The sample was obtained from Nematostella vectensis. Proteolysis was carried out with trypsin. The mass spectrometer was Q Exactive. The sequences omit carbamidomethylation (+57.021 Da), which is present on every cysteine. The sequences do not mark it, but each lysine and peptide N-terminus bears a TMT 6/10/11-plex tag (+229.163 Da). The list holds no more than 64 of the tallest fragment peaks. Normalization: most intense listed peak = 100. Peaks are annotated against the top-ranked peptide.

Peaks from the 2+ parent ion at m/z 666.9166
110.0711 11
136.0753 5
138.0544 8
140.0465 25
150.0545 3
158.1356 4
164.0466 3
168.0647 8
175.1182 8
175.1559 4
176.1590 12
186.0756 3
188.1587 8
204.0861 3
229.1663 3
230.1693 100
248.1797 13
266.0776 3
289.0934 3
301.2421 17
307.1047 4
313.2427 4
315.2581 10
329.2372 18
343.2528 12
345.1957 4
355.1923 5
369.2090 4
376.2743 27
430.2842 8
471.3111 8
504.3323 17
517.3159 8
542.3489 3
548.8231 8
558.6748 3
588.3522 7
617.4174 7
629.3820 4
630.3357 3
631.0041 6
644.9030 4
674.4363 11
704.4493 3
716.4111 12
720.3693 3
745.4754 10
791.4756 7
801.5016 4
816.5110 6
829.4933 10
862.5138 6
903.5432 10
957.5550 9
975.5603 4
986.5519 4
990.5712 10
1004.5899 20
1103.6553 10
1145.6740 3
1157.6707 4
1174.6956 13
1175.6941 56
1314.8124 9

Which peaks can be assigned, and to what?
376.2743  y1
504.3323  y2
617.4174  y3
704.4493  y4
791.4756  y5
862.5138  y6
990.5712  y7
343.2528  b1
471.3111  b2
542.3489  b3
629.3820  b4
716.4111  b5
829.4933  b6
957.5550  b7
315.2581  a1
801.5016  a6
230.1693  whole tag

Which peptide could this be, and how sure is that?
IQASSIQK
Match confidence: confident, 99%
Alternatives: none